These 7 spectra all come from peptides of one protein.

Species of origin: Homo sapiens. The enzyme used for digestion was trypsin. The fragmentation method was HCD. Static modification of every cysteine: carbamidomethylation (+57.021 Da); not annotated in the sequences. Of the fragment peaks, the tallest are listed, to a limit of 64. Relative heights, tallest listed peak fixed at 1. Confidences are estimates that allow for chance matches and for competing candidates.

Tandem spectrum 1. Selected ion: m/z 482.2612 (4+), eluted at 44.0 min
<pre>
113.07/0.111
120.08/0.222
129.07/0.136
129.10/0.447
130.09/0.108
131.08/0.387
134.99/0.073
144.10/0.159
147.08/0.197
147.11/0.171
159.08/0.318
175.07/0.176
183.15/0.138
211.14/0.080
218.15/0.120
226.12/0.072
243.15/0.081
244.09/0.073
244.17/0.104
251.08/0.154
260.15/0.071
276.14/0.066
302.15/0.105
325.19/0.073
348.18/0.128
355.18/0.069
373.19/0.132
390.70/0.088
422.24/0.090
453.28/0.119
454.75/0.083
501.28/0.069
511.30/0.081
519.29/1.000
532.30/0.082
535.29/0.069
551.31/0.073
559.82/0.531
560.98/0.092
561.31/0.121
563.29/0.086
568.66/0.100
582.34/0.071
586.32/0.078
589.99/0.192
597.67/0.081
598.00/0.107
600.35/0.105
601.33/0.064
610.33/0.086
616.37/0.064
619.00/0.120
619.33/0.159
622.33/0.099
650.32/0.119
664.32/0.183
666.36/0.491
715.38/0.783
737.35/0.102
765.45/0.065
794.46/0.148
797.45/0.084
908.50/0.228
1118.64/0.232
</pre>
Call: ASSSSM[Oxidation]KIPLNKFPGFAK (high)
Marked peaks:
imm(F) 120.08
y1-H2O 129.10
y1-NH3 130.09
a2 131.08
internal SS-CO 147.08
y1 147.11
b2 159.08
internal SS 175.07
internal IP-CO 183.15
internal IP 211.14
y2 218.15
internal NK 243.15
y5^2 260.15
internal M[Oxidation]K 276.14
internal FPG 302.15
internal PLN 325.19
internal PGFA 373.19
y4 422.24
internal PLNK 453.28
y8^2 454.75
y5 519.29
y10-NH3^2 551.31
y10^2 559.82
y15^3 560.98
y15^3 M+1 561.31
y16^3 589.99
internal PLNKF 600.35
y11^2 616.37
y17^3 619.00
y17^3 M+1 619.33
b12-NH3^2 622.33
y6 666.36
y14-CH4SO^2 765.45
y7 794.46
y14^2 797.45
y8 908.50
y10 1118.64

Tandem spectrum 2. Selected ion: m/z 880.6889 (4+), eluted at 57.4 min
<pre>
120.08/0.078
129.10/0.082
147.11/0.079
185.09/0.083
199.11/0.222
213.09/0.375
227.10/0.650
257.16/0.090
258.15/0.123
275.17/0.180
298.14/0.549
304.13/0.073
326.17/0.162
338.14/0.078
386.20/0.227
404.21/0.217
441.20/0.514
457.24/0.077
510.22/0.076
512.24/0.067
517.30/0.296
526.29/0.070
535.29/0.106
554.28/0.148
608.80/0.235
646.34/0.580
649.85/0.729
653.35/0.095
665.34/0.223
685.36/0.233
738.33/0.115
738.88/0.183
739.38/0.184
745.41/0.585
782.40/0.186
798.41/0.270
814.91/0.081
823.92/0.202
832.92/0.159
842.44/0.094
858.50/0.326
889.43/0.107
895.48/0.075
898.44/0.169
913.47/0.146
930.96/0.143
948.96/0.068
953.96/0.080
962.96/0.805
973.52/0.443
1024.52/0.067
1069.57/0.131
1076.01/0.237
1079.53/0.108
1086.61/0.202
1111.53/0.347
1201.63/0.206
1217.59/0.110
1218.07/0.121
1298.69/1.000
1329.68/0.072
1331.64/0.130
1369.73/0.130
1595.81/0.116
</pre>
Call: KAERDELAGVM[Oxidation]IFSTMEPEAPDLDLVEIEQK (high)
Marked peaks:
imm(F) 120.08
y1-H2O 129.10
y1 147.11
internal PD-CO 185.09
internal EP-CO 199.11
internal PD 213.09
internal EP 227.10
y2-H2O 257.16
y2-NH3 258.15
y2 275.17
internal PEA 298.14
internal GVM[Oxidation] 304.13
internal PDL 326.17
y3-H2O 386.20
y3 404.21
internal PDLD 441.20
internal PEAPD 510.22
y4 517.30
b10^2 535.29
internal PDLDL 554.28
b11^2 608.80
y5 646.34
y11^2 649.85
internal PDLDLV 653.35
b12^2 665.34
y12^2 685.36
b13^2 738.88
b13^2 M+1 739.38
y6 745.41
b14^2 782.40
y14^2 798.41
b15-H2O^2 823.92
b15^2 832.92
b7 842.44
y7 858.50
b16-H2O^2 889.43
b16^2 898.44
b8 913.47
b17-H2O^2 953.96
b17^2 962.96
y8 973.52
b10 1069.57
b19^2 1076.01
y9 1086.61
b20^2 1111.53
y10 1201.63
y11 1298.69
b12 1329.68
y12 1369.73
y14 1595.81

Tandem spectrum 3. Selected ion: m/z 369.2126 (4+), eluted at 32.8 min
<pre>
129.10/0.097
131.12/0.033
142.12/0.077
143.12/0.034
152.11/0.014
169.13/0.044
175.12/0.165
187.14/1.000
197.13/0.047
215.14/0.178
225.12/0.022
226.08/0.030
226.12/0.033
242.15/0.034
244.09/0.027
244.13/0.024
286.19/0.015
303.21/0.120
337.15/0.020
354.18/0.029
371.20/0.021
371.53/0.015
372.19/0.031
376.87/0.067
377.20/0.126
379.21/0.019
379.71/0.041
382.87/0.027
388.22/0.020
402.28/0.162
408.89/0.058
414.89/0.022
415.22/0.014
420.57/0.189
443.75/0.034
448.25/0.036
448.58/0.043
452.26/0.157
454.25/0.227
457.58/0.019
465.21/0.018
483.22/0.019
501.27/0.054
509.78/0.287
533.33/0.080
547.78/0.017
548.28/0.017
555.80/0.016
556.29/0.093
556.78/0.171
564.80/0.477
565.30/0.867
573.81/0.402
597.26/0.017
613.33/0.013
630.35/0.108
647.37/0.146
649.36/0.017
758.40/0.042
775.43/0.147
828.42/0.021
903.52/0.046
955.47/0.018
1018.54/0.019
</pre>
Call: ITLQDKQNMVKR (high)
Marked peaks:
y1 175.12
a2 187.14
b2-H2O 197.13
b2 215.14
internal LQ 242.15
internal QD 244.09
internal DK 244.13
y2-NH3 286.19
y2 303.21
internal QDK 372.19
y6-NH3^2 379.71
y9^3 382.87
y6^2 388.22
y3 402.28
y10^3 420.57
y7-NH3^2 443.75
y7^2 452.26
y11^3 454.25
y8-NH3^2 501.27
y8^2 509.78
y4 533.33
y9-H2O^2 564.80
y9-NH3^2 565.30
y9^2 573.81
y10^2 630.35
y5 647.37
y6-NH3 758.40
y6 775.43
y7 903.52
y8 1018.54

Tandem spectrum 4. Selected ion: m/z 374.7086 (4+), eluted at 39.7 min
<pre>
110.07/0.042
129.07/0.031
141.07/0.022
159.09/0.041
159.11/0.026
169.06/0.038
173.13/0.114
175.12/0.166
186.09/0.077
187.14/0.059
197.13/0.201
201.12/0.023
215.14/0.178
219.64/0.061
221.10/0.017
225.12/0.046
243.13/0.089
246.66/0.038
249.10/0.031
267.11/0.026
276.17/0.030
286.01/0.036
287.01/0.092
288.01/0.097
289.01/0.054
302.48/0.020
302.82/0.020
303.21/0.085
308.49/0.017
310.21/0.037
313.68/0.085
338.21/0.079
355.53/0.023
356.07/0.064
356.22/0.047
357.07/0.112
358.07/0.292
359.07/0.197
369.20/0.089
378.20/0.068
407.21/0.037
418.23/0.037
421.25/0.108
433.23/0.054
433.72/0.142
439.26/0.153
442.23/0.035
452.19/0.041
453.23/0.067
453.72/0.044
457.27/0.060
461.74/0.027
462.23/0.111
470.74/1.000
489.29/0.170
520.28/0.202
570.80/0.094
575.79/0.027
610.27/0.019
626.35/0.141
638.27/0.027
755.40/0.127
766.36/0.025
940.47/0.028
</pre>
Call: ELLTVGQEHWKR (high)
Marked peaks:
imm(H) 110.07
imm(W) 159.09
internal TV-CO 173.13
y1 175.12
internal GQ 186.09
internal TV 201.12
a2 215.14
b2-H2O 225.12
b2 243.13
internal EH-H2O 249.10
internal EH 267.11
y2 303.21
y4^2 313.68
b3-H2O 338.21
b3 356.22
y5-H2O^2 369.20
y5^2 378.20
y6-H2O^2 433.23
y6-NH3^2 433.72
b4-H2O 439.26
y6^2 442.23
internal GQEH 452.19
b4 457.27
y7-H2O^2 461.74
y7-NH3^2 462.23
y7^2 470.74
y3 489.29
y8^2 520.28
y9^2 570.80
y4 626.35
y5 755.40
y7 940.47

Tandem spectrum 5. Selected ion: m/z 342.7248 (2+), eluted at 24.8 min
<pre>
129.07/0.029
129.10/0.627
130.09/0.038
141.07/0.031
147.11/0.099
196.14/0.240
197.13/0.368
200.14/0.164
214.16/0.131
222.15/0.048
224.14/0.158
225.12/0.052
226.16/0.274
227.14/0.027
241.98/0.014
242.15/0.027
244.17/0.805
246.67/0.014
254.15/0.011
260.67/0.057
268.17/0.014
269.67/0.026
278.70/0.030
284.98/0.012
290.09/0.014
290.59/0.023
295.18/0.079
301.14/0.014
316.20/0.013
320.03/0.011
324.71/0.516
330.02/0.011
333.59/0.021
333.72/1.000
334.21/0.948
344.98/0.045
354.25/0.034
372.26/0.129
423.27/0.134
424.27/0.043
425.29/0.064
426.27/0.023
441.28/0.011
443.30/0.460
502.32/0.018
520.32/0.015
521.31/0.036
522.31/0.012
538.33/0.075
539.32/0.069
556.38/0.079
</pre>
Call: QLAKPK (high)
Marked peaks:
y1-H2O 129.10
y1-NH3 130.09
y1 147.11
internal AK 200.14
a2 214.16
y4^2 222.15
b2-H2O 224.14
b2-NH3 225.12
y2-H2O 226.16
y2-NH3 227.14
b2 242.15
y2 244.17
b5-H2O^2 260.67
b5^2 269.67
y5^2 278.70
b3-H2O 295.18
precursor-H2O^2 333.72
precursor-NH3^2 334.21
y3-H2O 354.25
y3 372.26
b4-H2O 423.27
y4-H2O 425.29
y4-NH3 426.27
b4 441.28
y4 443.30
b5-H2O 520.32
b5-NH3 521.31
b5 538.33
y5 556.38

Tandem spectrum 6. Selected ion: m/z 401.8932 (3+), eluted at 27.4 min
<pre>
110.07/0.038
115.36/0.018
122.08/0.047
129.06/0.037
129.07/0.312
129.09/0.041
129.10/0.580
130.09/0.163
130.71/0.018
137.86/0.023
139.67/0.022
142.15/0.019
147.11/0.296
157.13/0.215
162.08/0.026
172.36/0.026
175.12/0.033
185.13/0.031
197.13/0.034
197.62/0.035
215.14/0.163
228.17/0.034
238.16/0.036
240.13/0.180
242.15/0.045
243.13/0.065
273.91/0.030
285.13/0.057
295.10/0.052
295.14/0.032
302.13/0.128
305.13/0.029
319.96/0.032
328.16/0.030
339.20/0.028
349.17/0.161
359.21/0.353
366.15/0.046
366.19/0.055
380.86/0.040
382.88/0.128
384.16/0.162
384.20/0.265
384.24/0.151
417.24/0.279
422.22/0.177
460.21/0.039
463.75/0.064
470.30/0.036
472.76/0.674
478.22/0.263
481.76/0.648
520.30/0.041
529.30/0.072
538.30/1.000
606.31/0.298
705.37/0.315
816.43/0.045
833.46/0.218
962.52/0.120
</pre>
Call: GAIEKVKESDK (high)
Marked peaks:
b2 129.07
y1-H2O 129.10
y1-NH3 130.09
y1 147.11
internal AI-CO 157.13
internal AI 185.13
internal IE-CO 215.14
internal KV 228.17
b3 242.15
internal IE 243.13
y5-NH3^2 295.14
y3 349.17
y9^3 359.21
y10^3 382.88
y7^2 417.24
y4-H2O 460.21
internal IEKV 470.30
y8-H2O^2 472.76
y4 478.22
y8^2 481.76
y9-H2O^2 529.30
y9^2 538.30
y5 606.31
y6 705.37
y7 833.46
y8 962.52

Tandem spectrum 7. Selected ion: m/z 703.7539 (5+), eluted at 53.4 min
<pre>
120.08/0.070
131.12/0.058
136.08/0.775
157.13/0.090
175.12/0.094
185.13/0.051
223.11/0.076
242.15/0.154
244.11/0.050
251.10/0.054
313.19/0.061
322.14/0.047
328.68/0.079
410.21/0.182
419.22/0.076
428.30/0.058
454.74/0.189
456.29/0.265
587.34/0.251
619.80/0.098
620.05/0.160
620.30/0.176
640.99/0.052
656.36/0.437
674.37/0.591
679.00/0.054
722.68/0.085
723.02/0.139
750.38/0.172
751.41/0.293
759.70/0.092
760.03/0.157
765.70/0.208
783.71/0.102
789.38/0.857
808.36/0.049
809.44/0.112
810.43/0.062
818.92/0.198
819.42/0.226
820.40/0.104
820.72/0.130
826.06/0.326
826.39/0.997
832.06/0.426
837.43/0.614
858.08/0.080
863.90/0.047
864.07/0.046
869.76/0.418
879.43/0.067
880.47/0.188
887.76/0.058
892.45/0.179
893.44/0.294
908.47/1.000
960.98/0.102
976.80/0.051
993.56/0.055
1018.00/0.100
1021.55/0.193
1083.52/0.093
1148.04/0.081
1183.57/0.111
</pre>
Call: RVSIMSYALQAEMNHFHSNRIYDYNSVIR (high)
Marked peaks:
imm(F) 120.08
imm(Y) 136.08
internal AL-CO 157.13
y1 175.12
internal AL 185.13
internal SY-CO 223.11
internal LQ 242.15
internal SY 251.10
internal ALQ 313.19
internal SYA 322.14
b6-H2O^2 328.68
b7-H2O^2 410.21
b7^2 419.22
a4 428.30
b8^2 454.74
b4 456.29
b5 587.34
y15^3 640.99
b6-H2O 656.36
b6 674.37
y16^3 679.00
y17^3 722.68
y17^3 M+1 723.02
y12^2 750.38
y6 751.41
y18^3 765.70
y19^3 789.38
a7 809.44
y13^2 818.92
b7-H2O 819.42
y20^3 832.06
b7 837.43
y21^3 869.76
a8 880.47
y14^2 892.45
y22^3 893.44
b8 908.47
y15^2 960.98
y24^3 976.80
a9 993.56
y16^2 1018.00
b9 1021.55
y17^2 1083.52
y18^2 1148.04
y19^2 1183.57

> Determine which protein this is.
Sorting nexin-9 (SNX9, Q9Y5X1).

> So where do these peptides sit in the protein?
ASSSSMKIPLNKFPGFAK (196-213), QLAKPK (224-229), KAERDELAGVMIFSTMEPEAPDLDLVEIEQK (368-398), ELLTVGQEHWKR (415-426), GAIEKVKESDK (512-522), ITLQDKQNMVKR (529-540), RVSIMSYALQAEMNHFHSNRIYDYNSVIR (540-568).

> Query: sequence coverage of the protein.
Sequence coverage is 20% (118 of 595 residues).